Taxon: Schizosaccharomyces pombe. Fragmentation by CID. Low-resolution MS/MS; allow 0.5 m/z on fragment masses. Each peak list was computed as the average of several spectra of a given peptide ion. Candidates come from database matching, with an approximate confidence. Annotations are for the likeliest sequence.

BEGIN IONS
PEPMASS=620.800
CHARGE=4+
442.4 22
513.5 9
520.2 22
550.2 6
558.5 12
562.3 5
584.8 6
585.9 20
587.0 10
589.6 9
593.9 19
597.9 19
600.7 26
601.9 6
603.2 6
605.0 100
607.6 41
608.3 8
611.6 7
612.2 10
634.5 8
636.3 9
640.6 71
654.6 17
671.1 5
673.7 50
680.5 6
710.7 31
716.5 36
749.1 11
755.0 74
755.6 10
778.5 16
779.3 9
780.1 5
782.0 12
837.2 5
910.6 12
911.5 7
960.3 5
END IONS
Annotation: 755.0 [y20+++], 640.6 [y17+++], 673.7 [y18+++], 607.6 [y16+++], 716.5 [y19+++], 710.7 [y13++], 520.2 [y14+++], 442.4 [y4], 585.9 [y11++], 654.6 [y12++], 778.5 [y21+++], 910.6 [y16++], 558.5 [y15+++], 636.3 [y6], 550.2 [y10++], 680.5 [b18+++], 837.2 [y15++], 960.3 [y17++]
Best match: M[+15.9949]ADEVVFDHLHATAYQGHPLGR (confidence 0.99)
Formula: C109H162N32O33S
Calculated mass: 2479.1703 Da
Share of listed intensity explained: 60%
Backbone bonds with an ion: 14 of 21
Stretches of unproven order: T13-Q16, G17-H18, P19-R22